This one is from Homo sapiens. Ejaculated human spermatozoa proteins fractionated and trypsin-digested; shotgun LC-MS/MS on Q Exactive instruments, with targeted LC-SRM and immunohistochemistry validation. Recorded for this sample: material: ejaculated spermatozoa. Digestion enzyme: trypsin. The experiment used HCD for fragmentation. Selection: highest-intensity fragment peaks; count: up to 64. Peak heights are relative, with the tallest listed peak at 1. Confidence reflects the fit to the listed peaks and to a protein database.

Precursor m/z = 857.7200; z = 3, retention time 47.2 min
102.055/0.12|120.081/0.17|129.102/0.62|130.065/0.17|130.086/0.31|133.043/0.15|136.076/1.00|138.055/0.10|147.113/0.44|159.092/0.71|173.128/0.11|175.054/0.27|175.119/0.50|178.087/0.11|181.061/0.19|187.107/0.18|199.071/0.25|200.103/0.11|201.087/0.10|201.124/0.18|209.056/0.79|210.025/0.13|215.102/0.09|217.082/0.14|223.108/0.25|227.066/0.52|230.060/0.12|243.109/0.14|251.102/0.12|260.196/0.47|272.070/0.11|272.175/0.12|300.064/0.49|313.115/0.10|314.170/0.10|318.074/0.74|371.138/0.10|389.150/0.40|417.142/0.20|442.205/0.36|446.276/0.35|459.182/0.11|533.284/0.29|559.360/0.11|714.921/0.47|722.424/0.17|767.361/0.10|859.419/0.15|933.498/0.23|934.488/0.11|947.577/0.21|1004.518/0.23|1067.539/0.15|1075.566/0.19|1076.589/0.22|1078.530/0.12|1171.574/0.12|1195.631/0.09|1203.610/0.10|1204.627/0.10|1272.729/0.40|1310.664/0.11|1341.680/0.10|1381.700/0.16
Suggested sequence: [Acetyl]-C[Carbamidomethyl]DVTDNQSEVADKTEDYLWLK, probability 0.99
Modifications: acetylation on the N-terminus and carbamidomethylation on C1; Chemical formula: C110H167N27O42S; Theoretical neutral mass: 2570.1483 Da; Cleavages seen: 11 of 20; Protein match: Nuclear pore complex protein Nup93 (NUP93, Q8N1F7); Species: Homo sapiens
Assigned peaks:
102.055/0.12 [immonium E]|120.081/0.17 [unassigned]|129.102/0.62 [y1-H2O]|130.065/0.17 [unassigned]|130.086/0.31 [y1-NH3]|133.043/0.15 [immonium C(cam)]|136.076/1.00 [immonium Y]|138.055/0.10 [unassigned]|147.113/0.44 [y1]|159.092/0.71 [immonium W]|173.128/0.11 [unassigned]|175.054/0.27 [a1]|175.119/0.50 [unassigned]|178.087/0.11 [unassigned]|181.061/0.19 [unassigned]|187.107/0.18 [unassigned]|199.071/0.25 [unassigned]|200.103/0.11 [unassigned]|201.087/0.10 [unassigned]|201.124/0.18 [unassigned]|209.056/0.79 [unassigned]|210.025/0.13 [unassigned]|215.102/0.09 [unassigned]|217.082/0.14 [unassigned]|223.108/0.25 [unassigned]|227.066/0.52 [unassigned]|230.060/0.12 [unassigned]|243.109/0.14 [unassigned]|251.102/0.12 [unassigned]|260.196/0.47 [y2]|272.070/0.11 [unassigned]|272.175/0.12 [unassigned]|300.064/0.49 [b2-H2O]|313.115/0.10 [unassigned]|314.170/0.10 [unassigned]|318.074/0.74 [b2]|371.138/0.10 [unassigned]|389.150/0.40 [a3]|417.142/0.20 [b3]|442.205/0.36 [unassigned]|446.276/0.35 [y3]|459.182/0.11 [internal TDNQ]|533.284/0.29 [unassigned]|559.360/0.11 [y4]|714.921/0.47 [unassigned]|722.424/0.17 [y5]|767.361/0.10 [unassigned]|859.419/0.15 [unassigned]|933.498/0.23 [unassigned]|934.488/0.11 [unassigned]|947.577/0.21 [unassigned]|1004.518/0.23 [unassigned]|1067.539/0.15 [y8]|1075.566/0.19 [unassigned]|1076.589/0.22 [unassigned]|1078.530/0.12 [unassigned]|1171.574/0.12 [unassigned]|1195.631/0.09 [y9]|1203.610/0.10 [unassigned]|1204.627/0.10 [unassigned]|1272.729/0.40 [unassigned]|1310.664/0.11 [y10]|1341.680/0.10 [unassigned]|1381.700/0.16 [y11]